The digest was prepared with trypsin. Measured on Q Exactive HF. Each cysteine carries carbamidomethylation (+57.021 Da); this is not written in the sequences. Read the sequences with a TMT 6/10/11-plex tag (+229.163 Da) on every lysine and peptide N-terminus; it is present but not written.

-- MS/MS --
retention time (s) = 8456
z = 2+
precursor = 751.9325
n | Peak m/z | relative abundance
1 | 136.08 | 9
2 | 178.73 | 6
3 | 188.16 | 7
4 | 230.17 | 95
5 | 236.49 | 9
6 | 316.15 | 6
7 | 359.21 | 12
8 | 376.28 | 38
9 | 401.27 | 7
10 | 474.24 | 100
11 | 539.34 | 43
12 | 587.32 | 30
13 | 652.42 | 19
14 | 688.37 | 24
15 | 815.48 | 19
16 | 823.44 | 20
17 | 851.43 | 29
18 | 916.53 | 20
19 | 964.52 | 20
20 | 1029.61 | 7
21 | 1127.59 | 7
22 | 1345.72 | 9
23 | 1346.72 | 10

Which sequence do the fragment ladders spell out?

The precursor's neutral mass is 1501.850 Da, given m/z 751.9325 and charge 2+.

Stepping through the y ions from the C-terminus, beginning from water plus a proton (19.018):
y1 376.28: +357.26 = K(+229.16)
y2 539.34: +163.06 = Y
y3 652.42: +113.08 = L/I
y4 815.48: +163.06 = Y
y5 916.53: +101.05 = T
y6 1029.61: +113.08 = L/I
Remainder from the last y ion to MH+: 473.25 = tentatively D + E, or M(+15.99) + P, after taking off the terminal +229.16, order unknown

Reading the b ions from the N-terminus, with a proton (1.007) as the start:
b1 359.21: +358.20 = E with the terminal +229.16
b2 474.24: +115.03 = D
b3 587.32: +113.08 = L/I
b4 688.37: +101.05 = T
b5 851.43: +163.06 = Y
b6 964.52: +113.09 = L/I
b7 1127.59: +163.07 = Y
MH+ minus water minus the last b ion: 357.26 = K(+229.16)

So the match is EDITYLYK, and its mass works out to 1501.843 Da. The ladders do not distinguish L from I.

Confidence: high
Assigned peaks: {"376.28": "y1", "539.34": "y2", "652.42": "y3", "815.48": "y4", "916.53": "y5", "1029.61": "y6", "359.21": "b1", "474.24": "b2", "587.32": "b3", "688.37": "b4", "851.43": "b5", "964.52": "b6", "1127.59": "b7", "823.44": "a5", "136.08": "imm. Y", "230.17": "cleaved tag"}